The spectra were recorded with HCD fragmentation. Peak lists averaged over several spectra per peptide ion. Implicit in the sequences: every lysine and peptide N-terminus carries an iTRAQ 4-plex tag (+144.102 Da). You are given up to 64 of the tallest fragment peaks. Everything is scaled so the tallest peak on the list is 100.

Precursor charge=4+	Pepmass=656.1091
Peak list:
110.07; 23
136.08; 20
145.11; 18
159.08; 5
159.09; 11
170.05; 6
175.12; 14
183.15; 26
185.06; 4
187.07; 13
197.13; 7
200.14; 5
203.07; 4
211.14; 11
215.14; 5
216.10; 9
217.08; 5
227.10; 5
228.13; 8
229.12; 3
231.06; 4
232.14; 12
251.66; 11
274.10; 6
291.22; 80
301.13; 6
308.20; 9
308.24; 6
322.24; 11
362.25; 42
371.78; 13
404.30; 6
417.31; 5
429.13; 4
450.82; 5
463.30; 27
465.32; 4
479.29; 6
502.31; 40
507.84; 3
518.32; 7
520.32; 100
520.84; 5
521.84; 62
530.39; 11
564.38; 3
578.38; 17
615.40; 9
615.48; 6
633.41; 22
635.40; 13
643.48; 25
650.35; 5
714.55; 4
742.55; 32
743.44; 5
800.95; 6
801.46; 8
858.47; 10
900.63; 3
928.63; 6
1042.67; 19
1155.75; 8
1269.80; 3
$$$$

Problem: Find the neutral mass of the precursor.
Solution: 2620.407 Da, from (m/z − 1.00728) × 4.

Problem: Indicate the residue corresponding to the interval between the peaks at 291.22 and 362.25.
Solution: The gap is 71.03, which matches alanine (A), residue mass 71.04.

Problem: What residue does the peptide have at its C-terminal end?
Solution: K, lysine.

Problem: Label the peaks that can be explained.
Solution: 291.22 (y_1), 362.25 (y_2), 463.30 (y_3), 520.32 (y_4), 633.41 (y_5), 417.31 (b_1), 530.39 (b_2), 643.48 (b_3), 322.24 (b_3(2+)), 742.55 (b_4), 371.78 (b_4(2+)), 928.63 (b_5), 1042.67 (b_6), 521.84 (b_6(2+)), 1155.75 (b_7), 578.38 (b_7(2+)), 1269.80 (b_8), 635.40 (b_8(2+)), 743.44 (b_10(2+)), 800.95 (b_11(2+)), 858.47 (b_12(2+)), 502.31 (y_4-H2O), 251.66 (y_4-H2O(2+)), 615.40 (y_5-H2O), 308.20 (y_5-H2O(2+)), 801.46 (y_7-H2O), 615.48 (a_3), 714.55 (a_4), 900.63 (a_5), 159.08 (int(GT)), 185.06 (int(DS-H2O)), 187.07 (int(GE)), 200.14 (int(NI-CO)), 203.07 (int(DS)), 216.10 (int(NT)), 217.08 (int(TD)), 228.13 (int(NI)), 231.06 (int(DD)), 274.10 (int(SGE)), 301.13 (int(WN)), 159.09 (immonium W), 145.11 (whole tag)

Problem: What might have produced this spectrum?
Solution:
1) KLIVWNINTDDDSGEIGTAK (high)

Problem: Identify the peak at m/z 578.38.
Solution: m/z 578.38 represents b_7(2+), namely the first 7 residues (KLIVWNI), charge 2+.

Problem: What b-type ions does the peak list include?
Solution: b1, b2, b3, b4, b5, b6, b7, b8, b10, b11 and b12.

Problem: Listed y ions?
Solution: y1, y2, y3, y4 and y5.